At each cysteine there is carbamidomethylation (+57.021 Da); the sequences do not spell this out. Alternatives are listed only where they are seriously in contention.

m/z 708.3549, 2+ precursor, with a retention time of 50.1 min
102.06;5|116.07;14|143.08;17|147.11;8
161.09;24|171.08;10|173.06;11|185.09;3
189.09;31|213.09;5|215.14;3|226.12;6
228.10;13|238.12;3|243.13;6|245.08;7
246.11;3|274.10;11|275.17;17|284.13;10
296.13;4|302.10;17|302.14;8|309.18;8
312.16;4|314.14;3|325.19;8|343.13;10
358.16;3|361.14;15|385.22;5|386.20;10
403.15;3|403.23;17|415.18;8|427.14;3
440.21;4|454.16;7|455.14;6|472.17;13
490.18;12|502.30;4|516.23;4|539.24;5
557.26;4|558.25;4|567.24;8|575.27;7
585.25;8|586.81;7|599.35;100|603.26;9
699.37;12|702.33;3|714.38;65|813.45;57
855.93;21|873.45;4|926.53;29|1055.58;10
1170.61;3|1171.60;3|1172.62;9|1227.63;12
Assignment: STGDELVDPVQGAK (prob. 99%)
Mods: none; Theoretical neutral mass: 1414.6940 Da; Backbone bonds with an ion: 11 of 13; Neutral mass: 1414.695 Da; Order not shown by the fragments: S1-T2, G12-A13
Annotated peaks:
102.06;5 = E immonium|116.07;14 = n/a|143.08;17 = n/a|147.11;8 = y1
161.09;24 = a2|171.08;10 = b2-H2O|173.06;11 = int(GD)|185.09;3 = int(DP-CO)
189.09;31 = b2|213.09;5 = int(DP)|215.14;3 = int(EL-CO)|226.12;6 = n/a
228.10;13 = b3-H2O|238.12;3 = n/a|243.13;6 = int(EL)|245.08;7 = int(DE)
246.11;3 = b3|274.10;11 = int(TGD)|275.17;17 = y3|284.13;10 = n/a
296.13;4 = n/a|302.10;17 = int(GDE)|302.14;8 = n/a|309.18;8 = n/a
312.16;4 = int(VDP)|314.14;3 = n/a|325.19;8 = int(PVQ)|343.13;10 = b4-H2O
358.16;3 = int(DEL)|361.14;15 = b4|385.22;5 = y4-H2O|386.20;10 = y4-NH3
403.15;3 = n/a|403.23;17 = y4|415.18;8 = int(GDEL)|427.14;3 = n/a
440.21;4 = int(DPVQ)|454.16;7 = n/a|455.14;6 = n/a|472.17;13 = b5-H2O
490.18;12 = b5|502.30;4 = y5|516.23;4 = n/a|539.24;5 = n/a
557.26;4 = n/a|558.25;4 = n/a|567.24;8 = n/a|575.27;7 = a6
585.25;8 = b6-H2O|586.81;7 = n/a|599.35;100 = y6|603.26;9 = b6
699.37;12 = n/a|702.33;3 = b7|714.38;65 = y7|813.45;57 = y8
855.93;21 = n/a|873.45;4 = n/a|926.53;29 = y9|1055.58;10 = y10
1170.61;3 = y11|1171.60;3 = n/a|1172.62;9 = n/a|1227.63;12 = y12

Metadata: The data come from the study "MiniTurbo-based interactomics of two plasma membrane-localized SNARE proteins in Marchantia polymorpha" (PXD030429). The sample material stems from Marchantia polymorpha. Streptavidin or Myc-Trap pulldown, on-bead trypsin digestion, stage-tip desalting; nanoLC C18 (EASY-nLC) coupled to Q Exactive (Plus), DDA Top10/Top15 HCD. The enzyme used for digestion was trypsin. Instrument: Q Exactive (fragmentation by HCD).